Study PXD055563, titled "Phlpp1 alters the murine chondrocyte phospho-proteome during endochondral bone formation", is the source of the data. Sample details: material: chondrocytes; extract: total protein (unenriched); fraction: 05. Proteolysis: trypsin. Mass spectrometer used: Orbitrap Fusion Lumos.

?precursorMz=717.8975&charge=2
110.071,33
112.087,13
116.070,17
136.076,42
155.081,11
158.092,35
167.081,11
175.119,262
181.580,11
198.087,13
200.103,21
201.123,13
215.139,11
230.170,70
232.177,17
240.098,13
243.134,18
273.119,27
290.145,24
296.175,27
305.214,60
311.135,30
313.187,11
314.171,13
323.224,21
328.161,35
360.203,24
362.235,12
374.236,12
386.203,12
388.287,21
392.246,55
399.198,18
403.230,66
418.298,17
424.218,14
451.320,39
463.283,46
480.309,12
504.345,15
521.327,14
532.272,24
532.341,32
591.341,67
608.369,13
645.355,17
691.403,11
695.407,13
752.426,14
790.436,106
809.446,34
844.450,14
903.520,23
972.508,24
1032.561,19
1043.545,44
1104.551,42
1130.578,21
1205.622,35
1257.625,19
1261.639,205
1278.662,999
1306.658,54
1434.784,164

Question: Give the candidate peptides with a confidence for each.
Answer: (tmtpro)-SAQQALELDR
Est. probability: 0.99

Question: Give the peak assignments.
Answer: 112.087 imm(R-NH3), 158.092 y1-NH3, 175.119 y1, 273.119 y2-NH3, 290.145 y2, 305.214 intact tag, 313.187 internal QAL, 314.171 internal ALE, 328.161 internal AQQ, 386.203 y3-NH3, 392.246 b1, 399.198 internal AQQA, 403.230 y3, 463.283 b2, 532.272 y4, 591.341 b3, 645.355 y5, 790.436 b5, 844.450 y7, 903.520 b6, 972.508 y8, 1032.561 b7, 1043.545 y9, 1434.784 p

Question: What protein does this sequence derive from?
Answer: Spliceosome associated factor 3, U4/U6 recycling protein (Sart3, Q9JLI8), residues 758 to 767.